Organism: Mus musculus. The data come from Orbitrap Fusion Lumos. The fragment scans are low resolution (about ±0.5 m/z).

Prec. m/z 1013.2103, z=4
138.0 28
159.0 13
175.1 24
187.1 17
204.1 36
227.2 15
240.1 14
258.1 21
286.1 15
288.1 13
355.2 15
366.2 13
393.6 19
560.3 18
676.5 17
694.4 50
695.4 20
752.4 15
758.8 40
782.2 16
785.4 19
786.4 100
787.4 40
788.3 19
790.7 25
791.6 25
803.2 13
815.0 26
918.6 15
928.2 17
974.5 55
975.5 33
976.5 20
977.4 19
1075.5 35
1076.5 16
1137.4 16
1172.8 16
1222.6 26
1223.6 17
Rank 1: ERPEIS[Phospho]PPSDFEHTIHVGFDAVTGEFTGMPEQWAR (moderate, 80%); alternatively ERPEISPPS[Phospho]DFEHTIHVGFDAVTGEFTGMPEQWAR (very low, 15%)
Neutral mass: 4048.812 Da
Assigned peaks for the leading candidate: y_1 175.1, y_4 560.3, y_6 786.4, y_6^2 393.6, y_8 974.5, y_9 1075.5, y_10 1222.6, y_11^2 676.5, b_2 286.1, b_3-NH3 366.2, b_6-H3PO4 694.4, b_13-H3PO4^2 752.4, b_14-H3PO4^2 803.2, b_16-H3PO4^2 928.2, b_20-H3PO4^2 1137.4, b_20-H3PO4^3 758.8, b_21-H3PO4^2 1172.8, a_2 258.1, a_3 355.2, imm W 159.0, b_6-H3PO4 M+1 695.4, y_6 M+1 787.4, y_8 M+1 975.5, y_9 M+1 1076.5, y_10 M+1 1223.6